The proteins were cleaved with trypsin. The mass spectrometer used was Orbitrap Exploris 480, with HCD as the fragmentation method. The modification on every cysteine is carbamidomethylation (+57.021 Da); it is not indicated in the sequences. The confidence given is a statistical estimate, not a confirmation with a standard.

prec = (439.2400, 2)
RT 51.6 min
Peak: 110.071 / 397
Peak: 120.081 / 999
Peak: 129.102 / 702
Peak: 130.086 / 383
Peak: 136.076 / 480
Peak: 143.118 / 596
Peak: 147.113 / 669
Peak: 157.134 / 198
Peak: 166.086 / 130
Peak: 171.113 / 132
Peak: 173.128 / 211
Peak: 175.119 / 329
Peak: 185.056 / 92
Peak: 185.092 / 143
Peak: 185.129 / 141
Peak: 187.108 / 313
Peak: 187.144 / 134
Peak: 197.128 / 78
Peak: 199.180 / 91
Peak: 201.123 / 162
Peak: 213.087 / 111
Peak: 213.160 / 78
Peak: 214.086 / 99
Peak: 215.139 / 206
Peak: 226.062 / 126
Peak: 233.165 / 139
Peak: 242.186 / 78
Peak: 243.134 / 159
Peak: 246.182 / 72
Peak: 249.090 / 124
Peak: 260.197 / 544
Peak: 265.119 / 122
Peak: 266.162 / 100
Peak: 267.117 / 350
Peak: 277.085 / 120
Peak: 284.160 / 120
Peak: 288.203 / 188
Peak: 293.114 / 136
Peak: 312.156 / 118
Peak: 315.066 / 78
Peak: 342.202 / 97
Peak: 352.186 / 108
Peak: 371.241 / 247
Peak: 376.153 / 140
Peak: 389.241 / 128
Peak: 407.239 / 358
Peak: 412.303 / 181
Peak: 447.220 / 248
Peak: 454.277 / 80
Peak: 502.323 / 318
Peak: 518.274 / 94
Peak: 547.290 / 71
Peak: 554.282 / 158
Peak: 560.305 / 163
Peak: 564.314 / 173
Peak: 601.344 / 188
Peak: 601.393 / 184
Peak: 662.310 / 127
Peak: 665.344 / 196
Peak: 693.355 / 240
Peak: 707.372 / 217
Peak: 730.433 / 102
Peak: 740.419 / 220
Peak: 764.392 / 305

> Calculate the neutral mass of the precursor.
876.465 Da, from (m/z − 1.00728) × 2.

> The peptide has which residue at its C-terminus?
K, lysine.

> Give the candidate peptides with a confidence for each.
  M(ox)EVLELK | high

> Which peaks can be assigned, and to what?
129.102 → y1-H2O
147.113 → y1
260.197 → y2
130.086 → y1-NH3
407.239 → parent-CH4SO++
502.323 → y4
601.393 → y5
554.282 → b5-CH4SO
376.153 → b3
389.241 → y3
249.090 → a2
277.085 → b2
312.156 → b3-CH4SO
213.087 → b2-CH4SO
730.433 → y6
242.186 → y2-H2O

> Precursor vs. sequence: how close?
Computed m/z 439.2386, giving +3.2 ppm error.

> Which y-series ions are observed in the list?
y1, y2, y3, y4, y5 and y6.

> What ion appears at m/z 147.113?
The m/z 147.113 peak is y1, meaning the last residue (K), charge 1+.